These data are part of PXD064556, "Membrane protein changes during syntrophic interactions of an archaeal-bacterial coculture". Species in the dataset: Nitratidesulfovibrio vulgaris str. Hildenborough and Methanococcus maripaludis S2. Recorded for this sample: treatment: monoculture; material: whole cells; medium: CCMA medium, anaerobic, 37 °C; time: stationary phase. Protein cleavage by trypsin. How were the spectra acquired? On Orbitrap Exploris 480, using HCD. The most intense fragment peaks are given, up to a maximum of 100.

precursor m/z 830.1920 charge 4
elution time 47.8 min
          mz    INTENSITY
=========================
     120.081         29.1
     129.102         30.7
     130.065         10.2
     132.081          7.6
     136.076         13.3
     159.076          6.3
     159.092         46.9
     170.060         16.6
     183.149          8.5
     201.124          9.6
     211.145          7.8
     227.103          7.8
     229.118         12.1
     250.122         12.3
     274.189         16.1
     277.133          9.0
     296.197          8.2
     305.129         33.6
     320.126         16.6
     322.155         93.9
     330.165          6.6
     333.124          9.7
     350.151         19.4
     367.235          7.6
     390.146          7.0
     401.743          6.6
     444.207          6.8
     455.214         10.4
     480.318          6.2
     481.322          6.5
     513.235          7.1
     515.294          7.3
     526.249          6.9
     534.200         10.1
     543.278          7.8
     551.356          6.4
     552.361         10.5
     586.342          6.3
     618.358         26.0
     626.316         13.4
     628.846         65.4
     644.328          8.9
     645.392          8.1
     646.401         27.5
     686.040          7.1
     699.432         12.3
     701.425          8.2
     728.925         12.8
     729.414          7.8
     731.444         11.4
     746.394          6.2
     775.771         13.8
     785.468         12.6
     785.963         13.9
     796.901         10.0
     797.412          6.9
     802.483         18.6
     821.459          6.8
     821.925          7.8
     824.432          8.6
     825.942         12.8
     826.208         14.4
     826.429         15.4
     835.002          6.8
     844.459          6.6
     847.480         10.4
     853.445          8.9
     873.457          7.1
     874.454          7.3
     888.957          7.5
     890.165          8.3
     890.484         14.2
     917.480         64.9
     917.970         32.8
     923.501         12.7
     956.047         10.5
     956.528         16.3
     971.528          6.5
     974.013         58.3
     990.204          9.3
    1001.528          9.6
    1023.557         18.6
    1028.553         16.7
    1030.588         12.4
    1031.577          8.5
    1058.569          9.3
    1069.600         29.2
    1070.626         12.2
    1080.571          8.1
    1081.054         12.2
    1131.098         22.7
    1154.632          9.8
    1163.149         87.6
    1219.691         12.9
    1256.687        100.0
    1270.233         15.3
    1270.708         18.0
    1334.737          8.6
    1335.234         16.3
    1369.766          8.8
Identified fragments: 120.081 (immonium F), 136.076 (immonium Y), 159.092 (immonium W), 183.149 (internal LP-CO), 201.124 (internal IS), 211.145 (internal LP), 227.103 (internal PE), 229.118 (internal VE), 274.189 (y2), 322.155 (a2), 330.165 (internal VET), 350.151 (b2), 401.743 (y7^2), 455.214 (internal PELD), 526.249 (internal PELDA), 618.358 (y5), 628.846 (y11^2), 731.444 (y6), 775.771 (y20^3), 802.483 (y7), 825.942 (prec-NH3^4), 890.165 (y23^3), 990.204 (y27^3), 1001.528 (y17^2), 1030.588 (y9), 1154.632 (y20-NH3^2), 1163.149 (y20^2), 1219.691 (y21^2), 1256.687 (y11), 1270.233 (y22^2), 1334.737 (y23^2), 1335.234 (y23^2 M+1), 1369.766 (y12)
First choice: WYGGSVETLPLLEKNNFLPELDAISKEVR (prob. 90%)
Formula: C152H237N37O46
Calculated mass: 3316.7343 Da
Matched intensity: 46%
Residues the ladder does not order: W1-Y2, G3-V6, P10-L12, E13-F17, P19-E20, L21-D22, S25-E27, V28-R29